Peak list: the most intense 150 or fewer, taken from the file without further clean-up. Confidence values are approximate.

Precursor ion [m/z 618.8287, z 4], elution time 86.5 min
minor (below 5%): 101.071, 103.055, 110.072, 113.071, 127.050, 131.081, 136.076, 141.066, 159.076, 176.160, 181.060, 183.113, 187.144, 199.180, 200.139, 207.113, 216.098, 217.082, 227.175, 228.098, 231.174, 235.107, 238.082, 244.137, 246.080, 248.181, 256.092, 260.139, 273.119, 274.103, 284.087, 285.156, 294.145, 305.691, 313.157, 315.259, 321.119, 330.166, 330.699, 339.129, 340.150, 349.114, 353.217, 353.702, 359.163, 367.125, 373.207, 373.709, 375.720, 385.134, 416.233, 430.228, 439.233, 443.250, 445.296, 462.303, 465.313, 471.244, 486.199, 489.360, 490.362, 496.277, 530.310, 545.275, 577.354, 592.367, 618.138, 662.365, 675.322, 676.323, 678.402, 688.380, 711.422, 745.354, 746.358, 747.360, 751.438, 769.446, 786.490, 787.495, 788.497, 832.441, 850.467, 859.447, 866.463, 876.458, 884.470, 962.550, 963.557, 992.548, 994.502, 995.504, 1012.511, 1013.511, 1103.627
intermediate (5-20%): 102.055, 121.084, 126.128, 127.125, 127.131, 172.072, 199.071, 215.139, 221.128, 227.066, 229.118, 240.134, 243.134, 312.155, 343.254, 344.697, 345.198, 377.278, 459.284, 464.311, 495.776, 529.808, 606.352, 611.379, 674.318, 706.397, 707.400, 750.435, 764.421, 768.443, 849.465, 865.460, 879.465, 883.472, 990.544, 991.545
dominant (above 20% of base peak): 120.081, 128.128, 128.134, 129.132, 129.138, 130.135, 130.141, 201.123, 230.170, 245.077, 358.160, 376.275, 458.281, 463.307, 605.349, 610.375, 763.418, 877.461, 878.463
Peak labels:
376.275: y1+
463.307: y2+
610.375: y3+
305.691: y3++
711.422: y4+
768.443: y5+
883.472: y6+
1012.511: y7+
343.254: b1+
458.281: b2+
605.349: b3+
706.397: b4+
763.418: b5+
877.461: b6+
990.544: b7+
1103.627: b8+
445.296: y2-H2O+
592.367: y3-H2O+
750.435: y5-H2O+
375.720: y5-H2O++
865.460: y6-H2O+
994.502: y7-H2O+
688.380: b4-H2O+
859.447: b6-H2O+
315.259: a1+
577.354: a3+
678.402: a4+
849.465: a6+
962.550: a7+
131.081: int(TG-CO)
141.066: int(TG-H2O)
159.076: int(TG)
172.072: int(GN)
199.180: int(LI-CO)
201.123: int(DI-CO)
207.113: int(FS-CO)
215.139: int(IE-CO)
217.082: int(ED-CO)
227.066: int(ED-H2O)
227.175: int(LI)
229.118: int(DI)
235.107: int(FS)
243.134: int(IE)
245.077: int(ED)
256.092: int(DGT-H2O)
273.119: int(TGN)
274.103: int(DGT)
285.156: int(GNL)
340.150: int(IED-H2O)
358.160: int(IED)
471.244: int(LIED)
102.055: E immonium
120.081: F immonium
230.170: whole tag
126.128: reporter
127.125: reporter
127.131: reporter
128.128: reporter
128.134: reporter
129.132: reporter
129.138: reporter
130.135: reporter
130.141: reporter
121.084: F immonium M+1
231.174: whole tag M+1
244.137: int(IE) M+1
246.080: int(ED) M+1
359.163: int(IED) M+1
377.278: y1+ M+1
459.284: b2+ M+1
464.311: y2+ M+1
465.313: y2+ M+2
606.352: b3+ M+1
611.379: y3+ M+1
707.400: b4+ M+1
751.438: y5-H2O+ M+1
764.421: b5+ M+1
769.446: y5+ M+1
850.467: a6+ M+1
866.463: y6-H2O+ M+1
878.463: b6+ M+1
879.465: b6+ M+2
884.470: y6+ M+1
963.557: a7+ M+1
991.545: b7+ M+1
992.548: b7+ M+2
995.504: y7-H2O+ M+1
1013.511: y7+ M+1
Candidate peptides:
  (+229.16)-LDFTGNLIEDIEDGTFSK(+229.16) (confidence 0.99)
Formula: C105[13C]8H176N22[15N]2O37
Theoretical neutral mass: 2471.2837 Da
Precursor error: +0.8 ppm
Share of listed intensity explained: 83%
Bonds covered: 15 of 17
Taxon: Homo sapiens
Precursor neutral mass: 2471.286 Da

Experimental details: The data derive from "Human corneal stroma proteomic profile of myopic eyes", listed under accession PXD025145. Sample source (organism): Homo sapiens. Cross-sectional case-control study comparing the corneal stroma proteome of eyes with low versus high myopia, using lenticules removed during small incision lenticule extraction surgery. Nine eyes per group were pooled into three mixtures per group, labelled with TMT and analysed together in one multiplex split into fractions; key proteins were validated by PRM. The sample: run type: fraction series; material: corneal stroma tissue (surgical lenticule); clinical group: myopia; tmt channels: low myopia (3 pools) and high myopia (3 pools); fraction: fraction 5. The peptides result from digestion with trypsin. Fragmentation was carried out by HCD, with Q Exactive as the instrument.